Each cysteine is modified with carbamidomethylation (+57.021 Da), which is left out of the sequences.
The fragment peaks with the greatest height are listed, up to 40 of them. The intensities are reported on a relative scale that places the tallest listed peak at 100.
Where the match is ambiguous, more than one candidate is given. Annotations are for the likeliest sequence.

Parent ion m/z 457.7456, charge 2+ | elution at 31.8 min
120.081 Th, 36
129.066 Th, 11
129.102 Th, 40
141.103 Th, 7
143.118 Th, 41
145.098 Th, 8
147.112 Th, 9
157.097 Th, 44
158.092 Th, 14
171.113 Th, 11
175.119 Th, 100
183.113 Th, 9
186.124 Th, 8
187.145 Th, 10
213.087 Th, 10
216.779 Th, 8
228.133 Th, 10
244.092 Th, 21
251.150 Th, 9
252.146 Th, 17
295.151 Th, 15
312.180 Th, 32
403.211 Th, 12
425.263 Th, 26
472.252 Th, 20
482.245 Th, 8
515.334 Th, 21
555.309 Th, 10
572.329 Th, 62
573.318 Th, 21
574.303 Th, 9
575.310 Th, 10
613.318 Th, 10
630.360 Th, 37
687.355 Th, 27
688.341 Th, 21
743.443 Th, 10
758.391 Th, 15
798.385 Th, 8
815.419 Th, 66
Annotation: y1 +R = 175.119 | y2 +H = 312.180 | y3 +L = 425.263 | y4 +F = 572.329 | y5 +D = 687.355 | y6 +A = 758.391 | y7 +G = 815.419 | b2 +VG = 157.097 | b3 +A = 228.133 | y1-NH3 = 158.092 | y2-NH3 = 295.151 | y4-NH3 = 555.309 | y7-NH3 = 798.385 | a2 = 129.102 | GA internal = 129.066 | GAD internal = 244.092 | LH internal = 251.150 | immonium F = 120.081
Suggested sequence: VGADFLHR
Probability: 99%
Mass error: -0.4 ppm
Backbone bonds with an ion: 7 of 7
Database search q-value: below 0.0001
Protein's organism: Proteus mirabilis

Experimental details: The study's record names Candida albicans and Proteus mirabilis HI4320. Conditions of this sample: strain: HI4320; medium: KBM cell culture medium; treatment: none (unconditioned medium); time: 5 h. Enzymatic digestion was performed using trypsin. Source instrument: Q Exactive HF.